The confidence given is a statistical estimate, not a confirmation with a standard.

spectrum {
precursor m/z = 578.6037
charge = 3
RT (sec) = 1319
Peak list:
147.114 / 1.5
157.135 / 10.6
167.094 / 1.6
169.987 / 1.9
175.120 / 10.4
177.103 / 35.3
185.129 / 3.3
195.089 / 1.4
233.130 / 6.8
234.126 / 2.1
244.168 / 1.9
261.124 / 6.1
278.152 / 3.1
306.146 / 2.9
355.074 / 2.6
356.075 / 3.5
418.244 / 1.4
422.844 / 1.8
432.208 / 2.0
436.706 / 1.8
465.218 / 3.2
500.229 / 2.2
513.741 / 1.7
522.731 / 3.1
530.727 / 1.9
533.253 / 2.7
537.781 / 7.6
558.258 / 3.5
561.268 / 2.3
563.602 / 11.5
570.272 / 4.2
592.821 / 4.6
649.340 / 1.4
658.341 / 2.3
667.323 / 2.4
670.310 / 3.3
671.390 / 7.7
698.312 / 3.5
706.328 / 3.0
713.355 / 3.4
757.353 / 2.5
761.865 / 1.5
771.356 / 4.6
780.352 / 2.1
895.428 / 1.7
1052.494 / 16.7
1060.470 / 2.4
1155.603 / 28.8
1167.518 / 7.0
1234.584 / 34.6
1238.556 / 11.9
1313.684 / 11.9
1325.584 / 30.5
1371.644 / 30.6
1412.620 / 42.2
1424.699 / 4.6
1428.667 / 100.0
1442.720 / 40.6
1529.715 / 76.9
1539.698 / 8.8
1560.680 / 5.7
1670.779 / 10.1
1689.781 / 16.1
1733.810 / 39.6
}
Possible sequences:
1) [Carbamidomethyl]-FTGHC[Carbamidomethyl]SC[Carbamidomethyl]RPGVSGVR: medium, 70%
Measured neutral mass: 1732.789 Da
Assigned peaks:
y1 +R 175.120
y4 +SGV 418.244
y7 +PGV 671.390
y10^2 +SC[Carbamidomethyl]R 537.781
y11 +C[Carbamidomethyl] 1234.584
y12 +H 1371.644
y13 +G 1428.667
y14 +T 1529.715
b2 +[Carbamidomethyl]-FT 306.146
b4 +GH 500.229
b14^2 780.352
y13-17^2 706.328
a1 177.103
a2 278.152
p 1733.810
int GH-28 167.094
int GH 195.089

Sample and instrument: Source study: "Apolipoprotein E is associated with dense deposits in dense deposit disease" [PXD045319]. Taxonomy: Homo sapiens. Conditions of this sample: material: laser-microdissected glomeruli (FFPE kidney biopsy); clinical group: C3 glomerulonephritis. The peptides come from proteins digested with trypsin.